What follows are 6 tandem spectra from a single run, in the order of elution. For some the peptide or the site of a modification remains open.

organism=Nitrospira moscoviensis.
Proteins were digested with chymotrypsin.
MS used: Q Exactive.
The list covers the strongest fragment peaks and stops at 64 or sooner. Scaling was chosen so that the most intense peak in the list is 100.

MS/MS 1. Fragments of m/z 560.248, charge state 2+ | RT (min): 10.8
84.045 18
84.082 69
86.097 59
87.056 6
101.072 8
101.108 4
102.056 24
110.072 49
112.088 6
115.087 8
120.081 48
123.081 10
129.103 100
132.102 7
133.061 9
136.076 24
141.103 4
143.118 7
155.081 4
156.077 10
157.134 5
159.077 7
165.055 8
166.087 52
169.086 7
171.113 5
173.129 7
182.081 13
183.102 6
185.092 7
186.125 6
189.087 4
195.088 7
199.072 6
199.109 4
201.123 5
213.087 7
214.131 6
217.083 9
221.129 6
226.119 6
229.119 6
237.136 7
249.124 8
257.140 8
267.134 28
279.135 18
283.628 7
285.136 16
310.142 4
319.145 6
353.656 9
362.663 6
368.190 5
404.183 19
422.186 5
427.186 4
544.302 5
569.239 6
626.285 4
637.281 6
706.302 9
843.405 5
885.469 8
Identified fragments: {"y1+": 166.087, "immonium H": 110.072, "immonium F": 120.081, "y2+": 267.134, "immonium E": 102.056, "b3-H2O+": 404.183, "immonium E-H2O": 84.045, "b2+": 285.136, "b7-H2O++": 353.656, "b7-H2O+": 706.302, "a2+": 257.140, "y2-H2O+": 249.124, "b5++": 283.628, "b6++": 319.145, "b6+": 637.281, "b7++": 362.663, "b3+": 422.186, "b8++": 427.186, "b6-H2O++": 310.142}
Possible peptides:
1. HFHGSASETF	good
Modifications: none; Protein's organism: Nitrospira moscoviensis; Observed mass: 1118.481 Da; Residues whose order the peaks leave open: H1-F2, G4-S5

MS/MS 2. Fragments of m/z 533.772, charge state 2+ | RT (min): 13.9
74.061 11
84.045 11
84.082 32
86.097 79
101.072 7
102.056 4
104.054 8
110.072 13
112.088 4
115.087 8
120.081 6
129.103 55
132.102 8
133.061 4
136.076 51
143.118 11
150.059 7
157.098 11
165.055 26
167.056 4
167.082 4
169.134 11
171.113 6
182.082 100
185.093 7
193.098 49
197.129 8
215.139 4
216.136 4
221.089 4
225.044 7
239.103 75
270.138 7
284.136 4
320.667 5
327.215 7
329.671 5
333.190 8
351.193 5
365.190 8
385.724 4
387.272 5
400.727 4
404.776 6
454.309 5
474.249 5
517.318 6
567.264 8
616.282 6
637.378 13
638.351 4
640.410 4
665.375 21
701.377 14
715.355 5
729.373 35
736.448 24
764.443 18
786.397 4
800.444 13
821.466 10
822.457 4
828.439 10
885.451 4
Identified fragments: {"y1+": 182.082, "immonium L/I": 86.097, "y2+": 239.103, "int VG-CO": 129.103, "immonium Y": 136.076, "b7+": 729.373, "b7-CH4SO+": 665.375, "b8-CH4SO+": 764.443, "a7+": 701.377, "a8+": 800.444, "a2+": 143.118, "int VG": 157.098, "b8+": 828.439, "b9-CH4SO+": 821.466, "immonium M": 104.054, "b7++": 365.190, "b3+": 327.215, "int PS": 185.093, "b2+": 171.113, "b6-H2O++": 320.667, "b4+": 474.249, "b6++": 329.671, "int PS-H2O": 167.082, "immonium R-NH3": 112.088}
Possible peptides:
1. LGRM(+15.99)PSAVGY	firm
Modifications: oxidation on M4; Protein's organism: Nitrospira moscoviensis; Observed mass: 1065.529 Da; Residues whose order the peaks leave open: L1-G2, P5-S6

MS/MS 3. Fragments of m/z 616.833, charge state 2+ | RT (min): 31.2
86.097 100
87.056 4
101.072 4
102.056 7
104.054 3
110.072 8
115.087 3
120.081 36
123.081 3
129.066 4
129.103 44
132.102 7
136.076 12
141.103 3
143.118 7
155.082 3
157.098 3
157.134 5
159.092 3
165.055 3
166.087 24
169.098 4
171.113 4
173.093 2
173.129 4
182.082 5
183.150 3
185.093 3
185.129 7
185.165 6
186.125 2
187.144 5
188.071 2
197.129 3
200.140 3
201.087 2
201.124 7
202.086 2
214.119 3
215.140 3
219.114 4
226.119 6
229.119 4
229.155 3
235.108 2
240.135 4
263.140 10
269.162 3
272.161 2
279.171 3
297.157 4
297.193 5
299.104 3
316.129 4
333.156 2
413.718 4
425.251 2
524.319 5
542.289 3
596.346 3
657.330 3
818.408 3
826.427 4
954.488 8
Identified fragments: {"immonium L/I": 86.097, "immonium F": 120.081, "y1+": 166.087, "b10+": 954.488, "int SL": 201.124, "b3+": 226.119, "b6+": 524.319, "int PAK": 297.193, "b2+": 129.066, "a2+": 101.072, "int PA": 169.098, "int LD": 229.119, "b4+": 297.157, "int SL-CO": 173.129, "y2+": 279.171, "int GP": 155.082, "a4+": 269.162, "int AK": 200.140, "int PA-CO": 141.103, "b5+": 425.251}
Possible peptides:
1. AGPAKVSLDDLF	good
Modifications: none; Protein's organism: Nitrospira moscoviensis; Observed mass: 1231.651 Da; Residues whose order the peaks leave open: A1-G2, S7-D10

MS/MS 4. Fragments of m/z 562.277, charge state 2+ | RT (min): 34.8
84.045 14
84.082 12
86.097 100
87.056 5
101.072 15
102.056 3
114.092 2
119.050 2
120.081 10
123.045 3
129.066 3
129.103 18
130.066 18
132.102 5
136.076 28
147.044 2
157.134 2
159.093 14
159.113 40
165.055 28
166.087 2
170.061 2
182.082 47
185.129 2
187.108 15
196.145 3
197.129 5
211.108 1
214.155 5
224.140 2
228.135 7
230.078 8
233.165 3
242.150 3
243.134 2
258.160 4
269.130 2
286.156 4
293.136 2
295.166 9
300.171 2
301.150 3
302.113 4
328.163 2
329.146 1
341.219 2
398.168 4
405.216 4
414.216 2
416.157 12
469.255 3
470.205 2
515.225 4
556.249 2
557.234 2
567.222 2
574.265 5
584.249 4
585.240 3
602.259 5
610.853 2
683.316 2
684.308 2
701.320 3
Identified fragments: {"immonium L/I": 86.097, "y1+": 182.082, "a2+": 159.113, "immonium Y": 136.076, "b2+": 187.108, "immonium Q": 101.072, "immonium Q-NH3": 84.045, "immonium W": 159.093, "int NDW": 416.157, "y2+": 295.166, "int ND": 230.078, "int VQ": 228.135, "int QI-CO": 214.155, "immonium N": 87.056, "b5+": 602.259, "a5+": 574.265, "b5-H2O+": 584.249, "int VNDW": 515.225, "int DW": 302.113, "int WV": 286.156, "int WV-CO": 258.160, "y3-H2O+": 405.216, "b4-H2O+": 398.168, "int QI": 242.150, "b3+": 301.150, "b6-H2O+": 683.316, "int WVQ": 414.216, "int VQI": 341.219, "int VND": 329.146}
Possible peptides:
1. SVNDWVQIY	good
Modifications: none; Observed mass: 1122.539 Da; Residues whose order the peaks leave open: S1-V2, D4-W5, V6-Q7

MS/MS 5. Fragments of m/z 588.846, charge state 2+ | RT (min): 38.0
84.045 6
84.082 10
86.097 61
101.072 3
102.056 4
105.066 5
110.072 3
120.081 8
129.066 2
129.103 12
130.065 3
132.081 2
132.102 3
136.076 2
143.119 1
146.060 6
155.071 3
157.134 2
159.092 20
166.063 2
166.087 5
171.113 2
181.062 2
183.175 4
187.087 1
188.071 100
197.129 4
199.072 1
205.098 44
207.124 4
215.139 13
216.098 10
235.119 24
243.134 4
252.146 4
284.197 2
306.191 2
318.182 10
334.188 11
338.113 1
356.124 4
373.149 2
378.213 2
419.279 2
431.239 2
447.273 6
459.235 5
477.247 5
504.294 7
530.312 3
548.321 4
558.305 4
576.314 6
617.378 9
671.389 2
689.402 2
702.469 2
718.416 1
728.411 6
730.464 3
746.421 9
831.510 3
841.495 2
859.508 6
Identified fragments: {"immonium L/I": 86.097, "y1+": 205.098, "int PH": 235.119, "immonium W": 159.092, "a2+": 215.139, "int PHV": 334.188, "y2+": 318.182, "b7+": 746.421, "int PHVIGL": 617.378, "int PHVIG": 504.294, "b8+": 859.508, "immonium E-H2O": 84.045, "b5+": 576.314, "int IPHV": 447.273, "b7-H2O+": 728.411, "b4-H2O+": 459.235, "b4+": 477.247, "int PH-CO": 207.124, "b5-H2O+": 558.305, "a1+": 102.056, "a5+": 548.321, "b2+": 243.134, "immonium H": 110.072, "a8+": 831.510, "int IGL": 284.197, "b8-H2O+": 841.495, "b6+": 689.402, "b6-H2O+": 671.389, "int IG": 171.113, "int IG-CO": 143.119, "y1-H2O+": 187.087}
Possible peptides:
1. EIPHVIGLLW	firm
Modifications: none; Protein's organism: Nitrospira moscoviensis; Observed mass: 1175.677 Da; Residues whose order the peaks leave open: E1-I2, P3-H4

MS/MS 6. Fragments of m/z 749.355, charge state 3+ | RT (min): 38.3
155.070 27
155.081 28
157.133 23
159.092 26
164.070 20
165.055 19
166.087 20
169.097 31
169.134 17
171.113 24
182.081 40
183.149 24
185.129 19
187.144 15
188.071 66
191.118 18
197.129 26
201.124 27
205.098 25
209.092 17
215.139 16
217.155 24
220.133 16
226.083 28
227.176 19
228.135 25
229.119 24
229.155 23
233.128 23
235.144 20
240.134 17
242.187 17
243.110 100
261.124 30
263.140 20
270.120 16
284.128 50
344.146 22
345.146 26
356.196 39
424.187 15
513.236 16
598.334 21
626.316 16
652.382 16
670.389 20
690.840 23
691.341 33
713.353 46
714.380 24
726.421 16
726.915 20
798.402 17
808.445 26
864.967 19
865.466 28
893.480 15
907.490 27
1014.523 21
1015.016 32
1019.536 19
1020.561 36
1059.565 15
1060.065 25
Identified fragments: -
Possible peptides: no peptide assigned
Observed mass: 2245.043 Da